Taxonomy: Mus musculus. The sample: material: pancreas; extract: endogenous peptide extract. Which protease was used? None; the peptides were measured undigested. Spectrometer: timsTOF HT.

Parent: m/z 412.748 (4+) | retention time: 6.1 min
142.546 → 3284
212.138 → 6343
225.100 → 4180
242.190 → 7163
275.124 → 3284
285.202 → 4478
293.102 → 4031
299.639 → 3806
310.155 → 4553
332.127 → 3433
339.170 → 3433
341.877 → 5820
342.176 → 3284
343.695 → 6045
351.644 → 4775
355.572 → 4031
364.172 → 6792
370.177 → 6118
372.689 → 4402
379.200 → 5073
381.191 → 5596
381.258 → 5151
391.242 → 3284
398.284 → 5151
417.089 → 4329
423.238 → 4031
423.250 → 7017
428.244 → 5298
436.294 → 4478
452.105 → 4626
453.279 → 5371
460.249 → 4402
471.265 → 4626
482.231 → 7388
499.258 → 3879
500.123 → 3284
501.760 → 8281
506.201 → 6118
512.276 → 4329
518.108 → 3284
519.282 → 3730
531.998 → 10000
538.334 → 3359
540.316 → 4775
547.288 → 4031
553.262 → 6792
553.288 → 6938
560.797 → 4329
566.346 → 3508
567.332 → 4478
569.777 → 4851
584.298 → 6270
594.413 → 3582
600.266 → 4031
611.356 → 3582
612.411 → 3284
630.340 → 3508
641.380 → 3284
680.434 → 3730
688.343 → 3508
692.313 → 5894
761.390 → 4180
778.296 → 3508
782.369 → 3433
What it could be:
#1 RKLLTKFQNSERK (probable, 90%)
Modifications: none
Formula: C72H126N24O20
Bond coverage: 5 of 12
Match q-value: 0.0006
Organism: Mus musculus
Observed mass: 1646.963 Da
Order not fixed by the main ion series: R1-K2, L4-T5, K6-F7, Q8-N9, S10-K13
Assigned peaks: 285.202 (b2), 372.689 (y6-NH3++), 381.191 (y6++), 381.258 (b3-NH3), 398.284 (b3), 519.282 (y4), 560.797 (y9-NH3++), 594.413 (b5-H2O), 612.411 (b5), 761.390 (y6)